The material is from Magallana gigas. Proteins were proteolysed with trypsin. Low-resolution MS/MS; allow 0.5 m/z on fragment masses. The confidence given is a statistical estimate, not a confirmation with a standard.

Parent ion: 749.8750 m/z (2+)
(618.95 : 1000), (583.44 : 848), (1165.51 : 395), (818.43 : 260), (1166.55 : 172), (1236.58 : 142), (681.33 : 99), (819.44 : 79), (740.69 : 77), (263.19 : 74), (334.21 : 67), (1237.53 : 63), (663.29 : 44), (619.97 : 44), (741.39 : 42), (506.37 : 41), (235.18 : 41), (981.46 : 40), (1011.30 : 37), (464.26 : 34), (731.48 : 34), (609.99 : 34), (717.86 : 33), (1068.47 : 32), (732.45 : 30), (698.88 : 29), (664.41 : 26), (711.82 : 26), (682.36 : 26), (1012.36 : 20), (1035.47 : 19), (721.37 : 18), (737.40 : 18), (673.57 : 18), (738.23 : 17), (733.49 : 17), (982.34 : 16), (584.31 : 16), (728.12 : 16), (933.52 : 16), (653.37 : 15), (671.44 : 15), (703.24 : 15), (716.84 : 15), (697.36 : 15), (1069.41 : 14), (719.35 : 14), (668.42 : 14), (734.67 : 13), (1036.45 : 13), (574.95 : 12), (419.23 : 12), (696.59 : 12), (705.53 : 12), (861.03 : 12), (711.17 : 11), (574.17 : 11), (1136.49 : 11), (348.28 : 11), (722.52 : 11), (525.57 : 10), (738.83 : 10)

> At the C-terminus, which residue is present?
K (lysine).

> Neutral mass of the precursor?
1497.735 Da, calculated as (m/z − 1.00728) × 2.

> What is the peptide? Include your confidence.
YVAPSYPTGVTSEK (very high)

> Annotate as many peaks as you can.
618.95 (y12^2); 583.44 (y11^2); 1165.51 (y11); 818.43 (y8); 1166.55 (y11 iso1); 1236.58 (y12); 681.33 (b6); 819.44 (y8 iso1); 263.19 (b2); 334.21 (b3); 1237.53 (y12 iso1); 663.29 (b6-H2O); 235.18 (a2); 981.46 (y9); 464.26 (y4); 609.99 (y12-H2O^2); 1068.47 (y10); 682.36 (b6 iso1); 982.34 (y9 iso1); 1069.41 (y10 iso1)

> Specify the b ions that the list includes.
b2, b3 and b6.

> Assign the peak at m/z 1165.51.
What appears at m/z 1165.51 is y11, namely the last 11 residues (PSYPTGVTSEK), charge 1+.

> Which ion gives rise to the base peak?
The peak at m/z 618.95 is y12^2: the last 12 residues (APSYPTGVTSEK), charge 2+.

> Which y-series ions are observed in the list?
y4, y8, y9, y10, y11 and y12.